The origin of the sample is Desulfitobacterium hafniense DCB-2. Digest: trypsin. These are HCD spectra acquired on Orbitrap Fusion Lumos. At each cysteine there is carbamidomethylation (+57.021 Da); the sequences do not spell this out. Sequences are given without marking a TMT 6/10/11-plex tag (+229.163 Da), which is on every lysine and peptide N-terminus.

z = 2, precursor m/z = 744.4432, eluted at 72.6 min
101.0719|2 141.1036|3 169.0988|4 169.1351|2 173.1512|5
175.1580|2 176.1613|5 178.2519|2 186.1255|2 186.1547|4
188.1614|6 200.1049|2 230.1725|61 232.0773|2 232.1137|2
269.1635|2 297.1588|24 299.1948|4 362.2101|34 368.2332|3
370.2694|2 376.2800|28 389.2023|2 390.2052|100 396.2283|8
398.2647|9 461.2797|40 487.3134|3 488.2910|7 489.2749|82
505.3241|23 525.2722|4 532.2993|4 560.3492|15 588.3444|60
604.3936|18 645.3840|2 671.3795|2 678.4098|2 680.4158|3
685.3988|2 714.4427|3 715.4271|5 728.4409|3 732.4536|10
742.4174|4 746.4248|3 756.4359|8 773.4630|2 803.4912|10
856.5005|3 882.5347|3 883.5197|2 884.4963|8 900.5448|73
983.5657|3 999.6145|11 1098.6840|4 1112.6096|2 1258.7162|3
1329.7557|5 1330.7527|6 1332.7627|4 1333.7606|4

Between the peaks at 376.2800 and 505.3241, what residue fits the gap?
The spacing comes out at 129.0441. That corresponds to glutamate (E), residue mass 129.0426.

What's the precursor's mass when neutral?
1486.872 Da, which is the difference m/z − 1.00728 multiplied by 2.

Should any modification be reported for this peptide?
No, nothing to report.

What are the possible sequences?
CVVPAQVEK
How sure: 99%

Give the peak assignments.
101.07: immonium Q | 141.10: internal PA-CO | 169.10: internal PA | 200.10: internal AQ | 230.17: intact tag | 297.16: internal PAQ | 362.21: a1 | 376.28: y1 | 390.21: b1 | 396.23: internal VPAQ | 461.28: a2 | 487.31: y2-H2O | 489.27: b2 | 505.32: y2 | 525.27: internal PAQVE | 560.35: a3 | 588.34: b3 | 604.39: y3 | 685.40: b4 | 714.44: y4-H2O | 715.43: y4-NH3 | 728.44: a5 | 732.45: y4 | 756.44: b5 | 803.49: y5 | 856.50: a6 | 882.53: y6-H2O | 883.52: y6-NH3 | 884.50: b6 | 900.54: y6 | 983.57: b7 | 999.61: y7 | 1098.68: y8 | 1112.61: b8

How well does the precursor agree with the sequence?
Theory gives m/z 744.4364; the error is then +9.1 ppm.